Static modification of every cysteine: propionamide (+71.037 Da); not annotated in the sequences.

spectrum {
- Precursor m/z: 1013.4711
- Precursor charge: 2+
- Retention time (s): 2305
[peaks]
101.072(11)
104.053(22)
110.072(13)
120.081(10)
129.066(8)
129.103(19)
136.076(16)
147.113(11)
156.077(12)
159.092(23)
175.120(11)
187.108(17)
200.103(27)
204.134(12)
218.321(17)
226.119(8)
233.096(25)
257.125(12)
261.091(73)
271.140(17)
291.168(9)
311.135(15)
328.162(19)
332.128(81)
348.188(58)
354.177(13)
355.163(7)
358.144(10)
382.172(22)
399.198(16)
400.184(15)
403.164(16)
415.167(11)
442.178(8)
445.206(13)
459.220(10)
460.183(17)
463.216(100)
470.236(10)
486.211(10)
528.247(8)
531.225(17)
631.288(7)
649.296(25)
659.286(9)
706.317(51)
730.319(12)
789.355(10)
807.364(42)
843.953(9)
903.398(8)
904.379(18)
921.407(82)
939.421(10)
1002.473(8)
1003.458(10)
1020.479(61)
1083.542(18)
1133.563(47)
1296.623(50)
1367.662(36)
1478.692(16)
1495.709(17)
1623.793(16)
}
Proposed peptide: MEAAGAQAYLVNTGWN(deam)GSGK
Chance of being right: 99%
Calculated mass: 2024.9262 Da
Explained intensity: 81%
Neutral mass: 2024.928 Da
Stretches of unproven order: M1-E2
Matched peaks:
101.072	immonium Q
104.053	immonium M
129.066	int AG
129.103	y1-H2O
136.076	immonium Y
147.113	y1
159.092	immonium W
187.108	y2-NH3
200.103	int AQ
204.134	y2
233.096	a2
257.125	int GAQ
261.091	b2
271.140	int AQA
291.168	y3
328.162	int AGAQ
332.128	b3
348.188	y4
403.164	b4
442.178	b5-H2O
445.206	y5-H2O
460.183	b5
463.216	y5
531.225	b6
631.288	y6-H2O
649.296	y6
659.286	b7
706.317	y7
730.319	b8
789.355	y8-H2O
807.364	y8
903.398	y9-H2O
904.379	y9-NH3
921.407	y9
1002.473	y10-H2O
1003.458	y10-NH3
1020.479	y10
1133.563	y11
1296.623	y12
1367.662	y13
1478.692	y14-NH3
1495.709	y14

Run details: Protein cleavage by trypsin. The mass spectrometer was Q Exactive.